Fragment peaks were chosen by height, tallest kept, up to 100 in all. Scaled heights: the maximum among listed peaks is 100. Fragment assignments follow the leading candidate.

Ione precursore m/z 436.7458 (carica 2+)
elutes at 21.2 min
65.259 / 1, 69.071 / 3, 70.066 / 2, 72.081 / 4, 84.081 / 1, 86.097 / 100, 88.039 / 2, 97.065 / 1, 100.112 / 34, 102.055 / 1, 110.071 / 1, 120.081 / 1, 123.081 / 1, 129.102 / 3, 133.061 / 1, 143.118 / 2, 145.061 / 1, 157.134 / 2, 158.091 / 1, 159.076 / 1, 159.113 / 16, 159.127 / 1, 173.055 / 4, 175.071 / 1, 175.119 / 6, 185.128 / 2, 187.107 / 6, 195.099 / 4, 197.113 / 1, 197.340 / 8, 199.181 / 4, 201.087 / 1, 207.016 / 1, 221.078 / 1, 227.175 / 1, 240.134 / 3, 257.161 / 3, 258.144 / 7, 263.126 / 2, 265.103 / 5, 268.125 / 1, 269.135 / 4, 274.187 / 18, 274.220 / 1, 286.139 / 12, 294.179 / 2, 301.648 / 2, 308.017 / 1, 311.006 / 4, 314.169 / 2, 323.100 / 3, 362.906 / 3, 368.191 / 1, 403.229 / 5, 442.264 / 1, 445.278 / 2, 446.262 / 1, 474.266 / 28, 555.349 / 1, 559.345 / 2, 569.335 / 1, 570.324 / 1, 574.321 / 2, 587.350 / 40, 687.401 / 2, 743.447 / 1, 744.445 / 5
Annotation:
72.081  immonium V
86.097  immonium L/I
88.039  a1+
102.055  immonium E
145.061  a2+
157.134  internal IA-CO
158.091  y1-NH3+
173.055  b2+
175.119  y1+
185.128  internal IA
199.181  internal II-CO
201.087  internal AE
227.175  internal II
257.161  y2-NH3+
258.144  a3+
274.187  y2+
286.139  b3+
294.179  y5++
314.169  internal IAE
403.229  y3+
474.266  y4+
569.335  y5-H2O+
570.324  y5-NH3+
587.350  y5+
Proposed peptide: DGIIAEVR
Reliability: confident
Monoisotopic mass: 871.4763 Da | Mass error: +0.8 ppm | Bonds covered: 6 of 7 | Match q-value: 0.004 | Observed mass: 871.477 Da | Specificity: one end was not made by the enzyme

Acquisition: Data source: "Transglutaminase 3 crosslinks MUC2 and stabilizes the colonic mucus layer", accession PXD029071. Sample: Mus musculus. Recorded for this sample: strain: C57BL/6N; material: colonic mucus, MUC2 gel band; genotype: wild type. Protein digestion was performed with trypsin. Recorded with HCD fragmentation (instrument: Q Exactive HF).